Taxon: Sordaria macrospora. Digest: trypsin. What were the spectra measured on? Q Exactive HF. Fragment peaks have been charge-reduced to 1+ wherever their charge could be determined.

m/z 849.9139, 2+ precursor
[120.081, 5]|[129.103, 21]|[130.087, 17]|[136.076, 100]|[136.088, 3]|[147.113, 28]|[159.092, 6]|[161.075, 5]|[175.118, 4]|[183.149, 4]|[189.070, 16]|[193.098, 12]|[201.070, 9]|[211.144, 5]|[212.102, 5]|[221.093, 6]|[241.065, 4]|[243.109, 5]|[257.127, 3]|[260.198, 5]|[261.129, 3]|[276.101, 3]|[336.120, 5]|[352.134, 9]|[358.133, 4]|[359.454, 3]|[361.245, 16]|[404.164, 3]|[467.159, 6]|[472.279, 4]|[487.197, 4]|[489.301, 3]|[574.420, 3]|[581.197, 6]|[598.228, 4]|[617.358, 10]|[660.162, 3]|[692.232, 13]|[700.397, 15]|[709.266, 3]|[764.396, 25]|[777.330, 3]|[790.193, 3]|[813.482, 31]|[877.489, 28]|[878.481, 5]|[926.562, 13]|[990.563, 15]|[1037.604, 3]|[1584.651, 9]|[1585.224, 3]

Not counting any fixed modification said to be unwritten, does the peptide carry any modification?
Yes, report oxidation on M9.

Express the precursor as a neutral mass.
Computed: 1697.813 Da. Method: (m/z − 1.00728) × 2.

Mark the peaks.
y1+ 147.113 | y2+ 260.198 | y3+ 361.245 | y4+ 489.301 | y5+ 617.358 | y6+ 764.396 | y7+ 877.489 | y8+ 990.563 | b2+ 189.070 | b3+ 352.134 | b4+ 467.159 | b5+ 581.197 | b6+ 709.266 | y1-H2O+ 129.103 | y1-NH3+ 130.087 | y4-NH3+ 472.279 | y6-CH4SO+ 700.397 | y7-CH4SO+ 813.482 | y8-CH4SO+ 926.562 | b6-NH3+ 692.232 | a2+ 161.075 | internal GY-CO 193.098 | internal GY 221.093 | internal NQ 243.109 | internal QQ 257.127 | internal IM(+15.99) 261.129 | internal M(+15.99)Q 276.101 | internal GYD 336.120 | internal DNQ 358.133 | imm. Y 136.076

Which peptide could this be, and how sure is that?
MGYDNQIIM(+15.99)QQTLK
Conf.: confident

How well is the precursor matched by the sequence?
The theoretical m/z is 849.9131, which gives an error of +0.9 ppm.

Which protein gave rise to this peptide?
Biotin carboxylase (SMACR_09567, A0A8S8ZG96), residues 806 to 819.

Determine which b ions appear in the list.
b2, b3, b4, b5 and b6.